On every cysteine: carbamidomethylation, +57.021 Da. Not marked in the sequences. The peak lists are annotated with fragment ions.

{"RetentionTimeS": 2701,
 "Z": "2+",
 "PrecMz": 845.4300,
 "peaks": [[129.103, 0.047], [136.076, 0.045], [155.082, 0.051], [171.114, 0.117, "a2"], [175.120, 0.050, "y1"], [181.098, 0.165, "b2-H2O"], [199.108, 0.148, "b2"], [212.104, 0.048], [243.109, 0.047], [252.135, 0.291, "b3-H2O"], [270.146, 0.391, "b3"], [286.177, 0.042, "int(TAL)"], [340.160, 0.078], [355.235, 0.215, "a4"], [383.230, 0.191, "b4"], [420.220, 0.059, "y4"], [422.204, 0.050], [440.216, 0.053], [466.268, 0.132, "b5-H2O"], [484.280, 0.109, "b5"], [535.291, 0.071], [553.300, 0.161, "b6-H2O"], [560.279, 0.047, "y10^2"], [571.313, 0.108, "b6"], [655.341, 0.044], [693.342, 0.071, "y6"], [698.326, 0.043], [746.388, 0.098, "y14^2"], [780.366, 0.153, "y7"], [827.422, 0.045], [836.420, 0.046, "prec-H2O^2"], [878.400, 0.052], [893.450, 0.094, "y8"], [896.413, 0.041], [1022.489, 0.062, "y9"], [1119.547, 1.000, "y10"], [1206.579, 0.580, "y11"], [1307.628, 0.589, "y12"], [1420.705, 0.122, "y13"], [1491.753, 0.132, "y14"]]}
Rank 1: PTALTSPELSSWSASR (confidence 99%)
PTMs: none | Calculated mass: 1688.8370 Da | Precursor error: +5.0 ppm | From protein: Lysine-specific demethylase 4B (KDM4B, O94953) | Position in protein: 347-362 | Taxon: Homo sapiens | Residues whose order the peaks leave open: P1-T2, S11-W12, S13-S15

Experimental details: Derived from Homo sapiens. The digest was prepared with trypsin. The spectra were recorded with HCD fragmentation.